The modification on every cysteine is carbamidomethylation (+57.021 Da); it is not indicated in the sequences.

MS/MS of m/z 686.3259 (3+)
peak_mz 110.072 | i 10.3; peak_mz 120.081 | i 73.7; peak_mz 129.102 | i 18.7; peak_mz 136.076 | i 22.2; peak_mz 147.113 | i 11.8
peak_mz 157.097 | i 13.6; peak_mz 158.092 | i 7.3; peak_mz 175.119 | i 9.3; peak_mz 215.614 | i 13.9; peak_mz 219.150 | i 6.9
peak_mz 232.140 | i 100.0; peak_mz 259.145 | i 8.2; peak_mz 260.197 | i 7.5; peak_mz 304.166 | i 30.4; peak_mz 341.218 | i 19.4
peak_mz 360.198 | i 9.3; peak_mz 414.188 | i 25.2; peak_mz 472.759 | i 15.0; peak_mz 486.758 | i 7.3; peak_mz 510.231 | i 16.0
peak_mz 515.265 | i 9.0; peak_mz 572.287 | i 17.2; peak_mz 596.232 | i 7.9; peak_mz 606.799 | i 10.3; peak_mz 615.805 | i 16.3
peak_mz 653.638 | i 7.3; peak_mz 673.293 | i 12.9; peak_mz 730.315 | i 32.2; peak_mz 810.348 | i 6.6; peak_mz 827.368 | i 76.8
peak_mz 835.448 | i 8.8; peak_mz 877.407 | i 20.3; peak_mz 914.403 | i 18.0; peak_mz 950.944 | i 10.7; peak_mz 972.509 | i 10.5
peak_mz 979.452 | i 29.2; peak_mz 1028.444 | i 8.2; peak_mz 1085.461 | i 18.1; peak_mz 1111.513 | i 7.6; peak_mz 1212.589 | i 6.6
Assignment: VGFVFREHGNSPGYYDGR [99%]
Chemical formula: C93H129N27O27; Calculated monoisotopic mass: 2055.9551 Da; Mass error: +0.4 ppm; Bonds covered: 13 of 17; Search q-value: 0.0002; Organism: Brachypodium distachyon
Peak annotations:
110.072	Imm-H
120.081	Imm-F
129.102	a2
136.076	Imm-Y
157.097	b2
158.092	y1-NH3
175.119	y1
232.140	y2
304.166	b3
414.188	y7²⁺
486.758	b8²⁺
510.231	y4
515.265	b9²⁺
572.287	b10²⁺
596.232	int(PGYYD)
606.799	b11-H2O²⁺
615.805	b11²⁺
673.293	y5
730.315	y6
810.348	y7-NH3
827.368	y7
835.448	b7
877.407	y15²⁺
914.403	y8
950.944	y16²⁺
972.509	b8
979.452	y17²⁺
1028.444	y9
1085.461	y10
1212.589	b11-H2O

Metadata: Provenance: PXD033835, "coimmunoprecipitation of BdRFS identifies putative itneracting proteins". This sample is of Brachypodium distachyon origin. Recorded for this sample: material: leaf; health: healthy; extract: co-immunoprecipitation eluate, in-gel trypsin digest. Protein digestion was performed with trypsin. Peptides were fragmented with HCD and the spectra were recorded on Q Exactive HF.